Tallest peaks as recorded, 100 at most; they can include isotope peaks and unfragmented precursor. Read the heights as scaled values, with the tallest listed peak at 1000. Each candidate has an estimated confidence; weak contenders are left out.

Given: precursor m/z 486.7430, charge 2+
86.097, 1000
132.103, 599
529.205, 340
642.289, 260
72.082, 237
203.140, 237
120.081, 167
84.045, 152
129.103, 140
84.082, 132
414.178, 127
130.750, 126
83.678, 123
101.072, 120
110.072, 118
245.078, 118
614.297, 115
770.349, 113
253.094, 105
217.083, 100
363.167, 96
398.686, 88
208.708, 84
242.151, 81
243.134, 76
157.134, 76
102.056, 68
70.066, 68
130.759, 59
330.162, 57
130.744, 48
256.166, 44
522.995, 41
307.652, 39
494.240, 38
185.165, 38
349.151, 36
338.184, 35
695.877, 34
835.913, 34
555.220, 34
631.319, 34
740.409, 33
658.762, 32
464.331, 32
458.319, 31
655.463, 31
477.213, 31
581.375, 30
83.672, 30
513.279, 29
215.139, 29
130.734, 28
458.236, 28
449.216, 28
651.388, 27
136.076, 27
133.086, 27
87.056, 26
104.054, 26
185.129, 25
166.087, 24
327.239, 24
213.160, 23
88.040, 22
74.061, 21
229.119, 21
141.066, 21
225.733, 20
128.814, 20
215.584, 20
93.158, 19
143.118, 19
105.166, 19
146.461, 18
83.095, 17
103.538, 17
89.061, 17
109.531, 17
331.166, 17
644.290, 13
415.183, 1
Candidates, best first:
1. FEHDIQAL - high, 95%
Calculated mass: 971.4712 Da
Precursor error: +0.2 ppm
Share of listed intensity explained: 56%
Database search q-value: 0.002
Protein: Spectrin beta chain, non-erythrocytic 1 (SPTBN1, Q01082)
Residues: 1849-1856
Observed mass: 971.471 Da
Order not shown by the fragments: F1-H3
Peaks accounted for:
- immonium E-H2O, 84.045
- immonium L/I, 86.097
- immonium D, 88.040
- immonium Q, 101.072
- immonium E, 102.056
- immonium H, 110.072
- immonium F, 120.081
- y1, 132.103
- y2-H2O, 185.129
- y2, 203.140
- internal-DI, 229.119
- internal-IQ, 242.151
- internal-HD, 253.094
- b3, 414.178
- b3 isotope, 415.183
- internal-HDIQ, 494.240
- b4, 529.205
- a5, 614.297
- b5, 642.289
- b6, 770.349

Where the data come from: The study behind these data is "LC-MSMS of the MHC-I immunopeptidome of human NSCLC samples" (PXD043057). Source organism: Homo sapiens. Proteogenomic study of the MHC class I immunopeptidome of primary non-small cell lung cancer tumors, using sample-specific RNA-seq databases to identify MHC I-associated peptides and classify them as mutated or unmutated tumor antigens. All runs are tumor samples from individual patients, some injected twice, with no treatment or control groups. Experimental condition: material: lung tumor tissue; clinical group: non-small cell lung carcinoma; extract: MHC class I immunoprecipitation (W6/32), eluted peptides. Was there a digestion step? No, the peptides were measured without protease treatment. Instrument: orbitrap.